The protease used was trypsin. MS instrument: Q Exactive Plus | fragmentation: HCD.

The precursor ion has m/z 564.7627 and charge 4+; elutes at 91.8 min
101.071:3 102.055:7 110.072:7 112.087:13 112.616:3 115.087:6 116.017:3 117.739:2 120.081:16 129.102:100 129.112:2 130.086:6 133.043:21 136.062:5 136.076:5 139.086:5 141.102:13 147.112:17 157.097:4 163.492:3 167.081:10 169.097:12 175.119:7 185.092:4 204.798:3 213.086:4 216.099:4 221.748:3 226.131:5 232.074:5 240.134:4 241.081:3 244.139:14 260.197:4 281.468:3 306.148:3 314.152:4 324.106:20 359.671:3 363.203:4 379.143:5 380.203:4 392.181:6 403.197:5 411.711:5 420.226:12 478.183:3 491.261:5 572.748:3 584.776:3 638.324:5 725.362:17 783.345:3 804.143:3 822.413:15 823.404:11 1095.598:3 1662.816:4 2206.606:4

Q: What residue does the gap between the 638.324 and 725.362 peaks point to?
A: Between the peaks lies a gap of 87.038, matching serine (S), for which the residue mass is 87.032.

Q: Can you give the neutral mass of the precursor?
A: The neutral mass is 2255.022 Da, from (m/z − 1.00728) × 4.

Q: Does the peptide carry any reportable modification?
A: Yes. The peptide carries the following: phosphorylation on S2, carbamidomethylation on C6 and carbamidomethylation on C17.

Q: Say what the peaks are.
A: y1 +K 147.112; y2 +L 260.197; y3 +C[Carbamidomethyl] 420.226; y4 +A 491.261; y5 +F 638.324; y6 +S 725.362; y7 +P 822.413; y7 2+ 411.711; b2 +RS[Phospho] 324.106; b4 +PG 478.183; y1-H2O 129.102; y1-NH3 130.086; y3-NH3 403.197; b2-H3PO4 226.131; b4-H3PO4 380.203; b7-H3PO4 783.345; b7-H3PO4 2+ 392.181; b10-H3PO4 2+ 584.776; a1 129.112; internal-FAC[Carbamidomethyl] 379.143; Imm-Q 101.071; Imm-E 102.055; Imm-R-NH3 112.087; Imm-F 120.081; Imm-C(cam) 133.043

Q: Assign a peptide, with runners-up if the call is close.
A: RS[Phospho]PGKC[Carbamidomethyl]DQEKPAPSFAC[Carbamidomethyl]LK, very strong, 99%

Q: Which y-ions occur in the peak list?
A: y1, y2, y3, y4, y5, y6 and y7.

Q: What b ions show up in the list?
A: b2 and b4.

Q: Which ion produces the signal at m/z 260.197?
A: The identity of the m/z 260.197 peak is y2: the last 2 residues (LK), charge 1+.

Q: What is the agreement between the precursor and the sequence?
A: Since the calculated m/z is 564.7630, the error works out to -0.5 ppm.